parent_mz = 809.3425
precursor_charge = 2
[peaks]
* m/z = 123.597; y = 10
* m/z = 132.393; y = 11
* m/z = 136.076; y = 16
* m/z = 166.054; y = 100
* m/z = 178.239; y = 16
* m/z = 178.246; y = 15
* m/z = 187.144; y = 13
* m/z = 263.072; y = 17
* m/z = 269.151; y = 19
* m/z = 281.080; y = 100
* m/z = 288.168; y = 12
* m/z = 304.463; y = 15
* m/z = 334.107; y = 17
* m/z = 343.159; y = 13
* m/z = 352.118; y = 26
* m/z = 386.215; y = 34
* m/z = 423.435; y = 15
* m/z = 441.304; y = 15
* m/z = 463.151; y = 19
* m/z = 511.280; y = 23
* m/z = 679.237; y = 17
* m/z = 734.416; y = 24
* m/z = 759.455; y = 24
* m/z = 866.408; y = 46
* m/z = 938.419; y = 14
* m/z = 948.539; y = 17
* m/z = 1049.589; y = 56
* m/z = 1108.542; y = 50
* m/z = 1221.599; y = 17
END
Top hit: EGAYQM[Oxidation]AVASLEADM[Oxidation] (confidence 60%); or another sequence or form (confidence 40%)
Precursor neutral mass: 1616.670 Da
Assigned peaks: 136.076 = Y immonium | 166.054 = y1 | 263.072 = y2-H2O | 281.080 = y2 | 334.107 = y3-H2O | 352.118 = y3 | 463.151 = y4-H2O | 679.237 = b6-NH3

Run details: The study's record names Spodoptera frugiperda and Trichoplusia ni. Sample details: strain: High Five; material: cells; extract: tryptic peptides, high pH reversed-phase prefractionated; method: MaxQuant Andromeda peak list, HCD FTMS. Protease: trypsin. The peak lists were processed by MaxQuant, which moves fragments of known charge to their 1+ m/z.